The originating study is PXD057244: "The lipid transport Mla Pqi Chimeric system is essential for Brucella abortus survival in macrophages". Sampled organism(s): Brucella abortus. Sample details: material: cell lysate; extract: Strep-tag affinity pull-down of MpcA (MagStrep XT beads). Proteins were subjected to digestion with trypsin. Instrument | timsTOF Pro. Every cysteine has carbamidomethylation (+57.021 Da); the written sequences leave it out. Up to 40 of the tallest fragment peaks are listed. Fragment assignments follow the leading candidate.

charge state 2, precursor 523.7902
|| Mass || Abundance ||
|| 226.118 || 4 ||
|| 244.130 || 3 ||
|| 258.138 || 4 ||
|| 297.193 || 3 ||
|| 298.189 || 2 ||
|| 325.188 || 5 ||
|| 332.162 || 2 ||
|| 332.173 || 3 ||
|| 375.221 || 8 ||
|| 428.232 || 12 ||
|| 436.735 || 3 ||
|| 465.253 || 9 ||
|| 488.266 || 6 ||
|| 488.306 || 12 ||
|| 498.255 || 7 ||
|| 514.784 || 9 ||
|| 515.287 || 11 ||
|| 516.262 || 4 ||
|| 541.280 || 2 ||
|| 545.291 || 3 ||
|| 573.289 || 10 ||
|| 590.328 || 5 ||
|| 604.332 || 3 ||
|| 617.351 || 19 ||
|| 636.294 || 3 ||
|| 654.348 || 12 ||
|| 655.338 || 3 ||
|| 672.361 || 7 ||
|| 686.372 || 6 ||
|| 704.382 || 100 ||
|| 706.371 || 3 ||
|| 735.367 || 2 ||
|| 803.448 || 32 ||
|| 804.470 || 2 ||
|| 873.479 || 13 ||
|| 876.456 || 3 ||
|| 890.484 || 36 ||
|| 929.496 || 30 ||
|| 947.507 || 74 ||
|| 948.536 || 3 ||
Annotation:
226.118  b3-H2O
244.130  b3
325.188  b4-H2O
375.221  y3
436.735  y8-H2O++
465.253  y9-H2O++
488.306  y4
514.784  p-H2O++
515.287  p-H2O++ M+1
617.351  y5
654.348  b7-H2O
672.361  b7
686.372  y6-H2O
704.382  y6
803.448  y7
890.484  y8
929.496  y9-H2O
947.507  y9
Proposed sequence: VGSVSELVEK (prob. 99%)
Matched intensity: 79%
Protein's organism: Brucella abortus
Order not shown by the fragments: V8-K10